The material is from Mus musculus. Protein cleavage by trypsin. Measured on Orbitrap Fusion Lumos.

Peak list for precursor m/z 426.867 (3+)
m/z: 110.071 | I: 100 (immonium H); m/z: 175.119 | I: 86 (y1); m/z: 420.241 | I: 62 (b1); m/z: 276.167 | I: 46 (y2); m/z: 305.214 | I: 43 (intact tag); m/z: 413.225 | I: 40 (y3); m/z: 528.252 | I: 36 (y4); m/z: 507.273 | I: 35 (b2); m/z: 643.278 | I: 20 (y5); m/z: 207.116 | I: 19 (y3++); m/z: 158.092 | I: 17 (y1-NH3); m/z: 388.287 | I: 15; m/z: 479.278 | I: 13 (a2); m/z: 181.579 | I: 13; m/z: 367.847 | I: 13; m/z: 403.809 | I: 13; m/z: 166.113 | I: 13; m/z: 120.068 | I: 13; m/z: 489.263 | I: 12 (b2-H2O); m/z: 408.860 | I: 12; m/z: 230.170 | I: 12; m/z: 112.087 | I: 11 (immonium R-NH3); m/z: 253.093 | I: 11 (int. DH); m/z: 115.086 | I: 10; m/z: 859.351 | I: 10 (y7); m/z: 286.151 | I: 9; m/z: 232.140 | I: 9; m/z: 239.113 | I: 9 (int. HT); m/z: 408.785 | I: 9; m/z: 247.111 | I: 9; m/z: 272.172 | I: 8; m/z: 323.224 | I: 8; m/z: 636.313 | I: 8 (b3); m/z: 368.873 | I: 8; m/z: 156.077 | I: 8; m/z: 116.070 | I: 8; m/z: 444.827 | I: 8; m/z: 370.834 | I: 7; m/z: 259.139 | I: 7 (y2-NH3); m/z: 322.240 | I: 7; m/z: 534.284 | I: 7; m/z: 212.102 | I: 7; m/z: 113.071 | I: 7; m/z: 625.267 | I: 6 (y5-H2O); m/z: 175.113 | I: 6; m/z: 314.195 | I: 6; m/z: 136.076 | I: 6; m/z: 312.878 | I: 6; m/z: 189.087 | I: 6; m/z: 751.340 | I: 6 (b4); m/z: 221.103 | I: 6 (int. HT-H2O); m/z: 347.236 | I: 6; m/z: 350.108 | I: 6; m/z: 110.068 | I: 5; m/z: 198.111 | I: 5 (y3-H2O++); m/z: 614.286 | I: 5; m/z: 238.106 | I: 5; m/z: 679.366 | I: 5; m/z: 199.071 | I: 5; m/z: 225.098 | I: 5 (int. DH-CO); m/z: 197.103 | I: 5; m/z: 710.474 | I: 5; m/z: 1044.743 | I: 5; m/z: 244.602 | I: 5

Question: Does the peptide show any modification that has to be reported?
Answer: Yes. Mods: a TMTpro tag on the N-terminus.

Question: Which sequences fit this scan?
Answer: [TMTpro]-DSEDDHTR (prob. 0.99)

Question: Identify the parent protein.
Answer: NHS-like protein 1 (Nhsl1, Q8CAF4), residues 1363 to 1370.

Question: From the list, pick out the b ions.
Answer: b1, b2, b3 and b4.

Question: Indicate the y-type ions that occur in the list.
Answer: y1, y2, y3, y4, y5 and y7.